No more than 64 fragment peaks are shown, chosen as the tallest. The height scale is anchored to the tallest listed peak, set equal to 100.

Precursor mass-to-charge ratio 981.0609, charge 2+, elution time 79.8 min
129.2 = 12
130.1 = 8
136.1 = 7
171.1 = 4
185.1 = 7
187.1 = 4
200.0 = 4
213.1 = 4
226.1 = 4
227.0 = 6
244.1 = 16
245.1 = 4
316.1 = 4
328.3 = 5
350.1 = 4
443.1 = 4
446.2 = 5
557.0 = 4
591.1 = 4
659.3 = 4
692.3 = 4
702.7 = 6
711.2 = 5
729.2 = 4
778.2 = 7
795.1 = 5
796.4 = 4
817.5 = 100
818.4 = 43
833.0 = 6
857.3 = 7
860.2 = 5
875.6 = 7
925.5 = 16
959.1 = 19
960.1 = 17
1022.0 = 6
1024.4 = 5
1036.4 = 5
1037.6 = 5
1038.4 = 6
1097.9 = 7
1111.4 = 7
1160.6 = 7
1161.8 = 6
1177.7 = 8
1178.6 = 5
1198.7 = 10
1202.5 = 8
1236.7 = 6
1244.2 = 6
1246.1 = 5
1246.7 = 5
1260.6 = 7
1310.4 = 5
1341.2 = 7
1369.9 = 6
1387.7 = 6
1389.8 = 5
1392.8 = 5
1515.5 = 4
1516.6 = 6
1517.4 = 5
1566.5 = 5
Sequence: VLDAGTPIRIPVGPETLGR (90%)
PTMs: none; Chemical formula: C87H149N25O26; Mass error: -1.7 ppm; Intensity explained: 31%; Bonds covered: 5 of 18; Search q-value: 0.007; Precursor neutral mass: 1960.107 Da; Order taken from the database: V1-L2, A4-I10, P11-V12, G13-E15, T16-R19
Explained peaks: 185.1 [a2+]; 213.1 [b2+]; 446.2 [y4+]; 729.2 [y7+]; 817.5 [y16++]; 925.5 [y9+]; 1036.4 [b10+]; 1177.7 [y11-NH3+]; 1178.6 [y11-NH3+ M+1]; 1369.9 [b14-NH3+]; 1387.7 [y13-NH3+]

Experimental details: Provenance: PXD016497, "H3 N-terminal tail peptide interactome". Taxonomy: Xenopus laevis. Recorded for this sample: material: egg extract; extract: biotinylated H3.3 N-terminal tail peptide pull-down, streptavidin beads. The proteins underwent trypsin digestion. Run on Orbitrap Fusion, fragmented with HCD. MS2 resolution: low (0.5 m/z tolerance).